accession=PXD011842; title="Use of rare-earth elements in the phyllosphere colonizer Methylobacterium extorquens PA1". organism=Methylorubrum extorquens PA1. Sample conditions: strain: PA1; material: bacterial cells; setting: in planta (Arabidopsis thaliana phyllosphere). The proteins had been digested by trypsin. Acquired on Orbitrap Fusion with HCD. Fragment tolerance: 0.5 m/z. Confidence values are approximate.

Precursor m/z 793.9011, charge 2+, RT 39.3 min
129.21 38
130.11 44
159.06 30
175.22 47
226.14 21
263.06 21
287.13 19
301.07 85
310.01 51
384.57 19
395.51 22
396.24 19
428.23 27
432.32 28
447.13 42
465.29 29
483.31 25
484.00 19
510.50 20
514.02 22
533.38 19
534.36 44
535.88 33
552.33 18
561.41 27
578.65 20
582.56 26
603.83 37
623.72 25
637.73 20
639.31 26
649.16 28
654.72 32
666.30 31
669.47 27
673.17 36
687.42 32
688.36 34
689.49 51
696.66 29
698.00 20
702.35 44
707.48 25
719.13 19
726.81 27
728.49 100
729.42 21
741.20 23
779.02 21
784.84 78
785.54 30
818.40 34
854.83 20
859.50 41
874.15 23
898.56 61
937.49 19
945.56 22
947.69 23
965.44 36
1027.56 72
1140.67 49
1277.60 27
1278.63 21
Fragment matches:
- y1, 175.22
- y2-NH3, 287.13
- b4, 447.13
- y11^2+, 639.31
- b6, 689.49
- y6, 728.49
- y6 iso1, 729.42
- precursor-H2O^2+, 784.84
- b8, 859.50
- y8, 898.56
- y9, 1027.56
- y10, 1140.67
- y11, 1277.60
- y11 iso1, 1278.63
Putative peptide: HGDHIEGIPEVVER (high, 99%)
Modified residues: none; Precursor mass error: +1.7 ppm; Share of listed intensity explained: 31%; Precursor neutral mass: 1585.788 Da